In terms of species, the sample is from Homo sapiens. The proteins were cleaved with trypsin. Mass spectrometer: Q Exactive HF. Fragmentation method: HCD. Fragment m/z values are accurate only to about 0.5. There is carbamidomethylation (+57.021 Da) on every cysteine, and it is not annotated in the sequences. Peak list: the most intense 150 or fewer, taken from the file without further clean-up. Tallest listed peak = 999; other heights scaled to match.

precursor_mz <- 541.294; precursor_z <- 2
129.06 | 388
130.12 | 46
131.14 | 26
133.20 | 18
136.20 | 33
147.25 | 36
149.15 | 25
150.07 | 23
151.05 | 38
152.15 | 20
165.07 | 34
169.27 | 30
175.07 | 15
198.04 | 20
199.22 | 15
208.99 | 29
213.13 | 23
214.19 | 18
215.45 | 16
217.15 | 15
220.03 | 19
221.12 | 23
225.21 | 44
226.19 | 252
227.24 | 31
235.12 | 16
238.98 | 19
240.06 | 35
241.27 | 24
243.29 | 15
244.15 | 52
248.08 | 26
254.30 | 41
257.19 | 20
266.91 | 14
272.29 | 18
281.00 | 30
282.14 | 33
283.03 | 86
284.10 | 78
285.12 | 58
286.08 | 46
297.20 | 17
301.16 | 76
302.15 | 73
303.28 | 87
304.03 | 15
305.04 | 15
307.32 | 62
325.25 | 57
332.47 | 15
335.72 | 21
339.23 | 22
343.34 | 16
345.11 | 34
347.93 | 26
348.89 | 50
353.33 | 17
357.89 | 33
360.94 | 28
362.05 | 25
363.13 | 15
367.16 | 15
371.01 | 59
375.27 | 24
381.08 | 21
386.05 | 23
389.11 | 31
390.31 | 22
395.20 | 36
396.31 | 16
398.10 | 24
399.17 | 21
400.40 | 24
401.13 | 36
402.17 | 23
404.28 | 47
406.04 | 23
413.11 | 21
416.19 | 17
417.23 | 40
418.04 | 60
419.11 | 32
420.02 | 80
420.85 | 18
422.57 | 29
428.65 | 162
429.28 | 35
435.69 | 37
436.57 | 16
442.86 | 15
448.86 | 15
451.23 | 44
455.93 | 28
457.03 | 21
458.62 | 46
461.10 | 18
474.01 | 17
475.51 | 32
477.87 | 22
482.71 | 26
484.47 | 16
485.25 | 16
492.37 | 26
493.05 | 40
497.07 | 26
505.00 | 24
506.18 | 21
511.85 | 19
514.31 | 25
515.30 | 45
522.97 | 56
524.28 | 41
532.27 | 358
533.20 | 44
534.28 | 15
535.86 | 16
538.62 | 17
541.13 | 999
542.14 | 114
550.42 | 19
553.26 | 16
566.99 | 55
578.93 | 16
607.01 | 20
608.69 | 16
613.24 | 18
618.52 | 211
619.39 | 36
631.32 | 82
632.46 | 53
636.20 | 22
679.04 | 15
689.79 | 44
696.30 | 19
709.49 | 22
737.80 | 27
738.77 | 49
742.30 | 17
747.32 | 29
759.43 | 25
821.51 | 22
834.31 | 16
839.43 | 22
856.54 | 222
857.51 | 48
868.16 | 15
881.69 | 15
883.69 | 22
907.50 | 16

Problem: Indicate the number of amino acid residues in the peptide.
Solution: Residues: 9.

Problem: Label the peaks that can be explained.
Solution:
147.25 y1 +K
631.32 y5
759.43 y6 +Q
856.54 y7 +P
428.65 y7^2
226.19 b2 +PK
451.23 b4 +PQ
550.42 b5 +V
129.06 y1-H2O
417.23 y3-H2O
515.30 y4-NH3
839.43 y7-NH3
857.51 y7 M+1

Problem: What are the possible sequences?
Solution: PKPQVPQCK (confident, 99%)

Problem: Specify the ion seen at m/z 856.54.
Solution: The signal at m/z 856.54 is annotated y7: the last 7 residues (PQVPQCK), charge 1+.

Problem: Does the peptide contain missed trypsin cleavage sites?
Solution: No missed sites.